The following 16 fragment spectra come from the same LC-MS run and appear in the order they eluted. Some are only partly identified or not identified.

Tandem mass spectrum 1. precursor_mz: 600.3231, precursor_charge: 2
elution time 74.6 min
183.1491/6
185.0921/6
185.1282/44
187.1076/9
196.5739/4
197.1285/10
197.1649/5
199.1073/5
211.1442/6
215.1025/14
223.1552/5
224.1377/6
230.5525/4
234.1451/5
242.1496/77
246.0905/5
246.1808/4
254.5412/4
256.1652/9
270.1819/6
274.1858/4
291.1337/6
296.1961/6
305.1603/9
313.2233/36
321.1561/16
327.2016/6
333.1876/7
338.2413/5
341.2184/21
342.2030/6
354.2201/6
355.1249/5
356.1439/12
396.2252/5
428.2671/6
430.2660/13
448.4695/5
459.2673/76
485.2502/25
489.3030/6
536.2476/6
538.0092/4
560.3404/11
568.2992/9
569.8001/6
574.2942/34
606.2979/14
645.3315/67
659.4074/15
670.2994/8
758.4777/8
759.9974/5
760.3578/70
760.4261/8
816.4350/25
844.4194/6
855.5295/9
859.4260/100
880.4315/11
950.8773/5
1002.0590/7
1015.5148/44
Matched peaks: {"274.1858": "y2", "459.2673": "y4", "574.2942": "y5", "645.3315": "y6", "760.3578": "y7", "859.4260": "y8", "1015.5148": "y10", "185.1282": "b2", "242.1496": "b3", "341.2184": "b4", "224.1377": "b3-H2O", "313.2233": "a4", "187.1076": "int. VD-CO", "215.1025": "int. VD", "256.1652": "int. GVV", "270.1819": "int. LGV"}
Leading candidate: ALGVVDAN[Deamidated]GQVR - very high

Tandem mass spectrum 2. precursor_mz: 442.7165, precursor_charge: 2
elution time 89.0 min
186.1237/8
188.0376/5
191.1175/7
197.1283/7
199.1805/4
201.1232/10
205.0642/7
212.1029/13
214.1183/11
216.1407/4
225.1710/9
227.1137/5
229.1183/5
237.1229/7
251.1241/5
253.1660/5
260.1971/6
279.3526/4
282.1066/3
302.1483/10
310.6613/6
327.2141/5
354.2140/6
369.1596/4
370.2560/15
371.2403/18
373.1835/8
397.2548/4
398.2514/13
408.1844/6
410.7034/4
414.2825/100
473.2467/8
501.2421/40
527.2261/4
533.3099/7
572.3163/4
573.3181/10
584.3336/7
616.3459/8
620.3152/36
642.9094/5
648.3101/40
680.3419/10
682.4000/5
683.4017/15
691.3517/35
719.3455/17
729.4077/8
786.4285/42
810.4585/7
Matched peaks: {"237.1229": "y2", "373.1835": "b3", "501.2421": "b4", "251.1241": "b4²⁺", "648.3101": "b5", "719.3455": "b6", "227.1137": "b2-NH3", "473.2467": "a4", "620.3152": "a5", "691.3517": "a6"}
Leading candidate: SREQFAF - high

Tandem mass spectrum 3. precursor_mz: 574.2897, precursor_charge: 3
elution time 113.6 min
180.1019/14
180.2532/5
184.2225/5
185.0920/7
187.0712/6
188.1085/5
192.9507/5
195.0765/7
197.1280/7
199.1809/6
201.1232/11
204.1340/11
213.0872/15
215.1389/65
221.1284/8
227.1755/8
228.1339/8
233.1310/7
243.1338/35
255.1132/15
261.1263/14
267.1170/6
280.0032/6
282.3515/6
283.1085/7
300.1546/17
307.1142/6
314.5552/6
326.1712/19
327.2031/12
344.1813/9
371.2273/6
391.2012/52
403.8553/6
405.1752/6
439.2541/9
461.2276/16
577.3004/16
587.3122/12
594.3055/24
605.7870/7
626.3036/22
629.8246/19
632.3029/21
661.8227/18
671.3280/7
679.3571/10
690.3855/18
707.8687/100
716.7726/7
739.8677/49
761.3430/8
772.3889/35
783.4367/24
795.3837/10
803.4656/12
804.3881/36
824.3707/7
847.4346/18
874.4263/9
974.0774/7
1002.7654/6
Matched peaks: {"847.4346": "y7", "626.3036": "y11²⁺", "661.8227": "y12²⁺", "739.8677": "y14²⁺", "804.3881": "y15²⁺", "243.1338": "b2", "300.1546": "b3", "874.4263": "b9", "587.3122": "y5-CH4SO", "783.4367": "y7-CH4SO", "594.3055": "y11-CH4SO²⁺", "629.8246": "y12-CH4SO²⁺", "707.8687": "y14-CH4SO²⁺", "772.3889": "y15-CH4SO²⁺", "795.3837": "y15-H2O²⁺", "215.1389": "a2", "228.1339": "int. GVA", "326.1712": "int. PVE", "405.1752": "int. PLGD[Cation:Na]"}
Leading candidate: IEGVAPLGDPVEM[Oxidation]TVR with a sodium ion in place of a proton (+21.982 Da) (unlocalised) - low

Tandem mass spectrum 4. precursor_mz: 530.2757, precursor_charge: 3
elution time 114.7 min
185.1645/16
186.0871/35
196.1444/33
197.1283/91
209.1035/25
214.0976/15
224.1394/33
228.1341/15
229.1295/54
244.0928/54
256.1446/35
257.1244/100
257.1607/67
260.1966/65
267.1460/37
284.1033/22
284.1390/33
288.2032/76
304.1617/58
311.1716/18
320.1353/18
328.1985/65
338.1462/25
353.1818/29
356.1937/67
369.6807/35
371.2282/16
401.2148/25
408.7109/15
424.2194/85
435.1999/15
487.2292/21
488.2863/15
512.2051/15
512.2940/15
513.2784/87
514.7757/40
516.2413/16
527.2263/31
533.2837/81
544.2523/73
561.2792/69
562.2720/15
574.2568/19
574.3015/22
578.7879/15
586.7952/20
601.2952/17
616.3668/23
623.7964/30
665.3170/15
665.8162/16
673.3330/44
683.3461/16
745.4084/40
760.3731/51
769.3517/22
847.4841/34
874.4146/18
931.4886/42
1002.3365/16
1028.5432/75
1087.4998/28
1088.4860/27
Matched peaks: {"260.1966": "y2", "616.3668": "y5", "745.4084": "y6", "931.4886": "y7", "1028.5432": "y8", "514.7757": "y8²⁺", "353.1818": "b3", "424.2194": "b4", "561.2792": "b5", "487.2292": "b8²⁺", "1087.4998": "b9", "544.2523": "b9²⁺", "665.3170": "b11²⁺", "371.2282": "y3-H2O", "574.3015": "y9-H2O²⁺", "224.1394": "b2-H2O", "533.2837": "a5", "320.1353": "int. E[Dehydrated]AH", "527.2263": "int. PWEN", "769.3517": "int. PWENIE", "665.8162": "b11²⁺ isotope"}
Leading candidate: QLE[Dehydrated]AHPWENIEIK - low

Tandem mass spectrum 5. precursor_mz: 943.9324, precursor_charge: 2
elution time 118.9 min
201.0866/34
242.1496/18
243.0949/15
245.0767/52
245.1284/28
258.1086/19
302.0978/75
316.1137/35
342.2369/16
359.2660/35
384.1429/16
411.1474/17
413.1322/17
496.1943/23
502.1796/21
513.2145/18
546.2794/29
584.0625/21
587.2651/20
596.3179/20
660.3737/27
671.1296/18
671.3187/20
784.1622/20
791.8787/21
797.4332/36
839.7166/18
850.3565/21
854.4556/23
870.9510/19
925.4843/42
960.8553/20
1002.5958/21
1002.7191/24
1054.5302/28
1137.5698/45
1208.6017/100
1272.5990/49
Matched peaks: {"359.2660": "y3", "660.3737": "y5", "797.4332": "y6", "854.4556": "y7", "925.4843": "y8", "1054.5302": "y9", "1272.5990": "y11", "201.0866": "b2", "316.1137": "b3", "502.1796": "b5", "342.2369": "y3-NH3", "1137.5698": "y10-CH4SO", "1208.6017": "y11-CH4SO", "242.1496": "int. GIA", "258.1086": "int. EAG", "302.0978": "int. DEG", "496.1943": "int. GHWD"}
Leading candidate: AEDEGIAM[Oxidation]EAGHWDLVK - very high

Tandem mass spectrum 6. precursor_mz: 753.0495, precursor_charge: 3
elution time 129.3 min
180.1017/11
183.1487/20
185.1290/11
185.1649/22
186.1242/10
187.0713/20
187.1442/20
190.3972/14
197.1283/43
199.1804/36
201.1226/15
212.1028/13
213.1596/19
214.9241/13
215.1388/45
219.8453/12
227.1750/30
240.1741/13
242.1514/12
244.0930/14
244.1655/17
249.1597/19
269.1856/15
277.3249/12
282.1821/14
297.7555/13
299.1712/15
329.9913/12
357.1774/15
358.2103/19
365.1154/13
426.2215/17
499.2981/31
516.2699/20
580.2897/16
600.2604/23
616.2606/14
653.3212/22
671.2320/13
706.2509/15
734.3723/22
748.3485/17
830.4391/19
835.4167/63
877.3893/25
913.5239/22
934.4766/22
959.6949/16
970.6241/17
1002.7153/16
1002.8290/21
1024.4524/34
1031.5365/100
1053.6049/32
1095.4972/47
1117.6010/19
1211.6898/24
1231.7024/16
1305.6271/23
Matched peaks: {"734.3723": "y7", "835.4167": "y8", "934.4766": "y9", "1031.5365": "y10", "516.2699": "y10²⁺", "187.0713": "b2", "600.2604": "b6", "1095.4972": "b12-NH3", "1305.6271": "b14-NH3", "242.1514": "int. IGA", "244.0930": "int. GAD", "357.1774": "int. IGAD"}
Leading candidate: DAEGNLVIGADGLPVTGSENSIK picked at isotope +1 - high

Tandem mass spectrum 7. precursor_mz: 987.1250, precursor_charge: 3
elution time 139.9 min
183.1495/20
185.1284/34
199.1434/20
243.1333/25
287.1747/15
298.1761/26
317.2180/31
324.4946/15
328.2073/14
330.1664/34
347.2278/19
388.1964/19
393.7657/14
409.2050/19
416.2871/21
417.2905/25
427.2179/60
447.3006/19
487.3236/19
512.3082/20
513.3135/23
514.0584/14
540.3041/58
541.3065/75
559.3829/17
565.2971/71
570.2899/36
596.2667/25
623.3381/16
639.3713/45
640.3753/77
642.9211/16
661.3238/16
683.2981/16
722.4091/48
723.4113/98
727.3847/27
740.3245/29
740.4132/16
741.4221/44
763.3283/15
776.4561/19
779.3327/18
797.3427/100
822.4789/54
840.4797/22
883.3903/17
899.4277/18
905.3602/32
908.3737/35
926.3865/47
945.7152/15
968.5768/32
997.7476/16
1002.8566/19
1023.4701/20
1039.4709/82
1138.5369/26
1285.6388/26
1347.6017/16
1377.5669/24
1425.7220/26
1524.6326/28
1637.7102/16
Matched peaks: {"596.2667": "y5", "683.2981": "y6", "740.3245": "y7", "797.3427": "y8", "926.3865": "y9", "1039.4709": "y10", "1138.5369": "y11", "185.1284": "b2", "779.3327": "y8-H2O", "908.3737": "y9-H2O"}
Leading candidate: ALFGSNDVTTAHSDYEIVLEGGSSSW[Dioxidation]GK - very low

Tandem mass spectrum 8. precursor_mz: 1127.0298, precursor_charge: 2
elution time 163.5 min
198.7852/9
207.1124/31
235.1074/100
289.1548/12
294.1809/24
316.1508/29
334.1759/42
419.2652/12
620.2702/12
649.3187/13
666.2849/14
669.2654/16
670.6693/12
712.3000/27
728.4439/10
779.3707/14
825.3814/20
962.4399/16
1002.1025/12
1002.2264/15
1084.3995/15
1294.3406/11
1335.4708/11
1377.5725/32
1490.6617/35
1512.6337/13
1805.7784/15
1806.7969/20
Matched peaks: {"294.1809": "y2", "712.3000": "y6", "825.3814": "y7", "962.4399": "y8", "1377.5725": "y12", "1490.6617": "y13", "235.1074": "b2", "334.1759": "b3", "649.3187": "b6", "207.1124": "a2", "316.1508": "int. LSD"}
Leading candidate: YAVLSDILGNEDHLGDMDFK picked at isotope +1 - very high

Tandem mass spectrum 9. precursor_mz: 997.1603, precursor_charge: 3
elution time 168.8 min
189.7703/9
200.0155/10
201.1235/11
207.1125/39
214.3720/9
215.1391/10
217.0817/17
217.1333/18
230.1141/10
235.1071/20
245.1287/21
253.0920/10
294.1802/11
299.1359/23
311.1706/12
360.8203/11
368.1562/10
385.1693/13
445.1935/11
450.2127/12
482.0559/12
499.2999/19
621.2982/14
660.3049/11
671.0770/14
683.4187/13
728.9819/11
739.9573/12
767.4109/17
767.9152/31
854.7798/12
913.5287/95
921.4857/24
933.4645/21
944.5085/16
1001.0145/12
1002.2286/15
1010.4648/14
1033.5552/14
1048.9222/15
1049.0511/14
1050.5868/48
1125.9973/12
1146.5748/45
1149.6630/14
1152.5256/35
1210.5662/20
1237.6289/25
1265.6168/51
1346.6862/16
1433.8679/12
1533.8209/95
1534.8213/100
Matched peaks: {"913.5287": "y8", "1050.5868": "y9", "1149.6630": "y10", "1533.8209": "y14", "767.4109": "y14²⁺", "235.1071": "b2", "1033.5552": "y9-NH3", "207.1125": "a2", "230.1141": "int. AGT", "385.1693": "int. PASE", "445.1935": "int. DSEL", "621.2982": "int. PASEVH", "767.9152": "y14²⁺ isotope", "1534.8213": "y14 isotope"}
Leading candidate: SFDSELDVFSAGTVPASEVHPLAVQVMR picked at isotope +1 - low

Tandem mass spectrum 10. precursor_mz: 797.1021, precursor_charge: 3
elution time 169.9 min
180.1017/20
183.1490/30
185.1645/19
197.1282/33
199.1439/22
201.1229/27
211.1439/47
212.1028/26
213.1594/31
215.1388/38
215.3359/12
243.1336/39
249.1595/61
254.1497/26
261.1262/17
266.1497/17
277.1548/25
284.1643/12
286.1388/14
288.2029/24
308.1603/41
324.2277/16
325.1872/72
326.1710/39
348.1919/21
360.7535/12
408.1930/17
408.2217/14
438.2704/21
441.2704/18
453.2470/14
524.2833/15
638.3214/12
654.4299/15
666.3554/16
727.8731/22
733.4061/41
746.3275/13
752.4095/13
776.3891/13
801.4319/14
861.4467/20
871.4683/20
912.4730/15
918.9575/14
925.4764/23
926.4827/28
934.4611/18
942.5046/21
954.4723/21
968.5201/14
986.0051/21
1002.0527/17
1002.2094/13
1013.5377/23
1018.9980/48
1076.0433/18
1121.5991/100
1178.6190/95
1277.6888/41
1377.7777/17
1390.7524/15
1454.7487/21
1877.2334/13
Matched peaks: none made
Leading candidate: no reliable match

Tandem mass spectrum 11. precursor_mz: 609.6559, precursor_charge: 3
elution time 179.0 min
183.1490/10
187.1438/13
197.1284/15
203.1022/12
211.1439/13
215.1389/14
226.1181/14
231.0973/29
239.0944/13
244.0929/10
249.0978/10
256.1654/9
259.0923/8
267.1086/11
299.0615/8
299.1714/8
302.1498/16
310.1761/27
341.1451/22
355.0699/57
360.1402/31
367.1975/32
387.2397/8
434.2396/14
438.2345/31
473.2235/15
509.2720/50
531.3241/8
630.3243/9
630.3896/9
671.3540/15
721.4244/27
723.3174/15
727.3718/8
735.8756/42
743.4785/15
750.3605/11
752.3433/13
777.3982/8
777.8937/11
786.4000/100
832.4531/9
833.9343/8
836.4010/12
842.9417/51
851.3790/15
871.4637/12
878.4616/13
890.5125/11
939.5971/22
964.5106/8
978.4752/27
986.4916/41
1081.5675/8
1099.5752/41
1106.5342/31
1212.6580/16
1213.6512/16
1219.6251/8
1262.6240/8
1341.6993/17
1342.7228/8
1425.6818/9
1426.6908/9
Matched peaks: {"310.1761": "y2", "367.1975": "y3", "438.2345": "y4", "509.2720": "y5", "721.4244": "y7", "986.4916": "y9", "1099.5752": "y10", "1212.6580": "y11", "1341.6993": "y12", "671.3540": "y12²⁺", "735.8756": "y13²⁺", "786.4000": "y14²⁺", "842.9417": "y15²⁺", "878.4616": "y16²⁺", "256.1654": "b3", "978.4752": "b9", "1106.5342": "b10", "1219.6251": "b11", "832.4531": "y8-NH3", "1081.5675": "y10-H2O", "777.3982": "y14-H2O²⁺", "777.8937": "y14-NH3²⁺", "833.9343": "y15-H2O²⁺", "187.1438": "int. IT-CO", "197.1284": "int. IT-H2O", "203.1022": "int. TE-CO", "215.1389": "int. IT", "231.0973": "int. TE", "259.0923": "int. EE", "299.1714": "int. VAAG", "360.1402": "int. TEE", "473.2235": "int. ITEE", "1213.6512": "y11 isotope"}
Leading candidate: AAITEEIIDQIVAAGYK, carrying a sodium ion in place of a proton (+21.982 Da) at an undetermined site - high

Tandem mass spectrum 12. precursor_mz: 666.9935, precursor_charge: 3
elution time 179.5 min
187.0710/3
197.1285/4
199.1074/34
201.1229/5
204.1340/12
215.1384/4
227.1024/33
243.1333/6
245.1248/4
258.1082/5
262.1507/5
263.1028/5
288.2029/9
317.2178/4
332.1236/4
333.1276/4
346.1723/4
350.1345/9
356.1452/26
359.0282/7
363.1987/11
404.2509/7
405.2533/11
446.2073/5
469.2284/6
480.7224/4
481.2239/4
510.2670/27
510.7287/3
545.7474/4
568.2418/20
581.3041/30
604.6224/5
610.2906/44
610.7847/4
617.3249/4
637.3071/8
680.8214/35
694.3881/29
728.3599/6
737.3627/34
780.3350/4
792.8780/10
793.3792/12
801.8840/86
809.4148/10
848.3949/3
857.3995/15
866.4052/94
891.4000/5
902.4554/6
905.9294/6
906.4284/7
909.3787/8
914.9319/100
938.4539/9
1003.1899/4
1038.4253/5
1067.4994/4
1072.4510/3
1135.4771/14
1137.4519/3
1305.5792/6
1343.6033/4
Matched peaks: {"262.1507": "y2", "363.1987": "y3", "510.2670": "y4", "581.3041": "y5", "694.3881": "y6", "809.4148": "y7", "938.4539": "y8", "637.3071": "y11²⁺", "680.8214": "y12²⁺", "737.3627": "y13²⁺", "801.8840": "y14²⁺", "866.4052": "y15²⁺", "914.9319": "y16²⁺", "610.2906": "y16³⁺", "1305.5792": "b12", "245.1248": "y2-NH3", "346.1723": "y3-NH3", "1072.4510": "y9-NH3", "1343.6033": "y12-NH3", "728.3599": "y13-H2O²⁺", "792.8780": "y14-H2O²⁺", "857.3995": "y15-H2O²⁺", "905.9294": "y16-H2O²⁺", "199.1074": "int. PE-CO", "201.1229": "int. IS", "215.1384": "int. EI-CO", "227.1024": "int. PE", "243.1333": "int. EI", "356.1452": "int. PEE", "469.2284": "int. LPEE", "793.3792": "y14-H2O²⁺ isotope", "906.4284": "y16-H2O²⁺ isotope"}
Leading candidate: GLPEEISALEEDLAFTSR and a sodium ion in place of a proton (+21.982 Da), position not fixed by the fragments - high

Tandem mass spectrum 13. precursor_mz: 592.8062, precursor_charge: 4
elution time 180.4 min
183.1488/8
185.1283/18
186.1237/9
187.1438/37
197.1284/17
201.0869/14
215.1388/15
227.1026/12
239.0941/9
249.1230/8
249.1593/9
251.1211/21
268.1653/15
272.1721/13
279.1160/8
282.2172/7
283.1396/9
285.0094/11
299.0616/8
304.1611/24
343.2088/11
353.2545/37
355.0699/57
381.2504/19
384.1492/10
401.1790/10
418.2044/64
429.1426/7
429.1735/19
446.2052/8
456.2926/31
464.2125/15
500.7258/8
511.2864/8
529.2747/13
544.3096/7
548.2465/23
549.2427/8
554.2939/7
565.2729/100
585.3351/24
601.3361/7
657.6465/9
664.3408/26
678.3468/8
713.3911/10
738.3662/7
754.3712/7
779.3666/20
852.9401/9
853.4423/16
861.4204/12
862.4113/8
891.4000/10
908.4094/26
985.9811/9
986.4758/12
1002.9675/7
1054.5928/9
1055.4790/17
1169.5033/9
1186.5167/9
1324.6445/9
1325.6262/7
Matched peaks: {"304.1611": "y2", "418.2044": "y3", "565.2729": "y4", "283.1396": "y4²⁺", "664.3408": "y5", "779.3666": "y6", "908.4094": "y7", "1055.4790": "y8", "1186.5167": "y9", "185.1283": "b2", "268.1653": "b3", "381.2504": "b4", "544.3096": "b5", "601.3361": "b6", "1054.5928": "b10", "852.9401": "b15²⁺", "401.1790": "y3-NH3", "548.2465": "y4-NH3", "754.3712": "y12-NH3²⁺", "353.2545": "a4", "186.1237": "int. GK", "197.1284": "int. LT[Dehydrated]", "251.1211": "int. MF-CO", "279.1160": "int. MF", "464.2125": "int. YGKD", "853.4423": "b15²⁺ isotope"}
Leading candidate: ALT[Dehydrated]LYGKDPLKMFEDVFNER - low / ALTLYGKD[Dehydrated]PLKMFEDVFNER - very low

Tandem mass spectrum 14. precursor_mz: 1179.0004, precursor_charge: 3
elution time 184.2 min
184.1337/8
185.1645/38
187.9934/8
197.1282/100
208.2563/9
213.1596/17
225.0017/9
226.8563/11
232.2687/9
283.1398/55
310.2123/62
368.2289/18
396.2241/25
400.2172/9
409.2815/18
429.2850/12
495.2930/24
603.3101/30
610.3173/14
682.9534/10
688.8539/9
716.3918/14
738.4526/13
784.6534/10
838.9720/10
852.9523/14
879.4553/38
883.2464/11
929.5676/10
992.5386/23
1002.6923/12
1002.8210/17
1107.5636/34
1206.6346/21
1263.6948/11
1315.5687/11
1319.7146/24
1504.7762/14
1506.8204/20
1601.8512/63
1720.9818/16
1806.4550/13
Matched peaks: {"603.3101": "y6", "716.3918": "y7", "879.4553": "y8", "992.5386": "y9", "1107.5636": "y10", "1206.6346": "y11", "1319.7146": "y12", "1601.8512": "y15", "213.1596": "b2", "310.2123": "b3", "409.2815": "b4", "400.2172": "y4-NH3", "738.4526": "b7-H2O", "185.1645": "a2", "197.1282": "int. PV", "283.1398": "int. PAN", "396.2241": "int. PANL", "495.2930": "int. PGQLV", "610.3173": "int. PGQLVD"}
Leading candidate: VLPVIFSFKKPANLTLYPGQLVDIYIGEQAAK picked at isotope +2 - moderate / VLPVIFSFKKPAN[Deamidated]LTLYPGQLVDIYIGEQAAK picked at isotope +1 - very low

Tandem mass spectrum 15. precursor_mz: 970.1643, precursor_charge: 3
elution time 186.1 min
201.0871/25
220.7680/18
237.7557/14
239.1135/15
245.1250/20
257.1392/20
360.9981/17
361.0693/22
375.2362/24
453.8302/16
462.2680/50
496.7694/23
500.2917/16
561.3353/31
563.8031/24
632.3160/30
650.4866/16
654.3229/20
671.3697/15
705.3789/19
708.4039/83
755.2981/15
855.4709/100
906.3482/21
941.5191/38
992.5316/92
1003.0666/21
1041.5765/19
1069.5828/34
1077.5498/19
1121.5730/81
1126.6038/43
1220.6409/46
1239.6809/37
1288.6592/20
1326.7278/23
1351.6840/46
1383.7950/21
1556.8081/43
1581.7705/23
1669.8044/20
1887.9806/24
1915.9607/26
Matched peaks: {"375.2362": "y3", "462.2680": "y4", "561.3353": "y5", "708.4039": "y6", "855.4709": "y7", "992.5316": "y8", "496.7694": "y8²⁺", "1121.5730": "y9", "1220.6409": "y10", "1351.6840": "y11", "1581.7705": "y13", "201.0871": "b2", "632.3160": "b5", "941.5191": "b8", "1069.5828": "b9", "1126.6038": "b10", "563.8031": "b10²⁺", "1239.6809": "b11", "1326.7278": "b12", "1556.8081": "b14", "1915.9607": "b17", "245.1250": "y2-NH3", "705.3789": "b13-H2O²⁺"}
Leading candidate: AEFQRPVIQGLSTEMVEHFFVSLSR picked at isotope +1 - very high

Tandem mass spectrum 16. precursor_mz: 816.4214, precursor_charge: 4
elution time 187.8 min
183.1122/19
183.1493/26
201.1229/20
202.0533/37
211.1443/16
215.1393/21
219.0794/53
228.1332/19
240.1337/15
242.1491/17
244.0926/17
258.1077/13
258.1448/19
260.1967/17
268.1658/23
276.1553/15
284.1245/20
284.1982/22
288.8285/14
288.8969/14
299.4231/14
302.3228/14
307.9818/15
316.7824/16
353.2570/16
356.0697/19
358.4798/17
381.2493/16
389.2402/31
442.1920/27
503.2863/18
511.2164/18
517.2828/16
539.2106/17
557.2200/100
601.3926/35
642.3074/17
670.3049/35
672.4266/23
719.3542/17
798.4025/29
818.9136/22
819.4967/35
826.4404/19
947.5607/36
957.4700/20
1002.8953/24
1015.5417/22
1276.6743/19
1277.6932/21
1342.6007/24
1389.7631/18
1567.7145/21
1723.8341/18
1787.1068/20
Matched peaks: {"276.1553": "y2", "389.2402": "y3", "601.3926": "y5", "672.4266": "y6", "819.4967": "y7", "947.5607": "y9", "1276.6743": "y12", "1389.7631": "y13", "219.0794": "b2", "258.1448": "y2-H2O", "284.1245": "b3-CH4SO", "1567.7145": "b14-CH4SO", "258.1077": "int. EAG", "284.1982": "int. AIV"}
Leading candidate: AM[Oxidation]EEEEARQLIEDAKIIEEAGAFAIVLEK picked at isotope +1 - high

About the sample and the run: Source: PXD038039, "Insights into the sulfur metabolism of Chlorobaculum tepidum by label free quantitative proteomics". Species: Chlorobaculum tepidum TLS. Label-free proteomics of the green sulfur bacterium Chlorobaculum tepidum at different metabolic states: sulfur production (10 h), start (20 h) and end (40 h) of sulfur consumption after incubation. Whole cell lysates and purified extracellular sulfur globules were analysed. Recorded for this sample: material: whole cell lysate; time: 40 hours post incubation. The proteins underwent trypsin digestion. Dissociation method: HCD.